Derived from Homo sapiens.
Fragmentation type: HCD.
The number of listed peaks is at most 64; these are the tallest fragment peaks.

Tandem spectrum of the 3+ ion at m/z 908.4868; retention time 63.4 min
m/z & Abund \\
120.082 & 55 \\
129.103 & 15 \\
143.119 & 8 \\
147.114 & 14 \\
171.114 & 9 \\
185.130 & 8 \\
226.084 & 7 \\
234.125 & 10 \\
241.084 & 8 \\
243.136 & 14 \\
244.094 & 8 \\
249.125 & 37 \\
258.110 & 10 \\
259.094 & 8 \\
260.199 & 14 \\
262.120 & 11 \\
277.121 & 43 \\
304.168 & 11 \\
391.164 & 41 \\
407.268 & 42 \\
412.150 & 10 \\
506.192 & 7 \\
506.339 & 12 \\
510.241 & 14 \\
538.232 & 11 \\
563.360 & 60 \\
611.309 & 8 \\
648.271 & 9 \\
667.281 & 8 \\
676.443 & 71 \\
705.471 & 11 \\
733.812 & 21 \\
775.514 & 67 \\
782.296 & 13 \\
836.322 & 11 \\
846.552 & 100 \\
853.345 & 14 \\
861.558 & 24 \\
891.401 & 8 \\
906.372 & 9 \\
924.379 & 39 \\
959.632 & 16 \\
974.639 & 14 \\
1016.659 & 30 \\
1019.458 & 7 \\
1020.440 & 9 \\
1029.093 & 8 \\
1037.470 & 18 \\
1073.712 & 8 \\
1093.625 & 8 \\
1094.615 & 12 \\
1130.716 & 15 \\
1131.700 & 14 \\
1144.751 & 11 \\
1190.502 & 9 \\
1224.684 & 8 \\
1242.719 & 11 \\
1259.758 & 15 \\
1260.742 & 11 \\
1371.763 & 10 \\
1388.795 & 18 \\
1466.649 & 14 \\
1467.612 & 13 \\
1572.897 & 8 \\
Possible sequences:
  AVKFENFEDAALEENGLAVIGVFLK | 0.65
  FENFEDAALEENGLAVIGVFLKLGK | 0.35
Assignments, taking the likeliest candidate: immonium F at 120.082, y1-H2O at 129.103, a2 at 143.119, y1 at 147.114, b2 at 171.114, internal-AL at 185.130, internal-EN-H2O at 226.084, internal-NF-CO at 234.125, internal-EE-H2O at 241.084, internal-LE at 243.136, internal-EN at 244.094, internal-FE-CO at 249.125, internal-DAA at 258.110, internal-EE at 259.094, y2 at 260.199, internal-NF at 262.120, internal-FE at 277.121, internal-GVF at 304.168, internal-FEN at 391.164, y3 at 407.268, internal-NFED at 506.192, y4 at 506.339, internal-FENF at 538.232, y5 at 563.360, y6 at 676.443, y7 at 775.514, y8 at 846.552, y9 at 959.632, y10 at 1016.659, y12-NH3 at 1242.719, y13-NH3 at 1371.763, y13 at 1388.795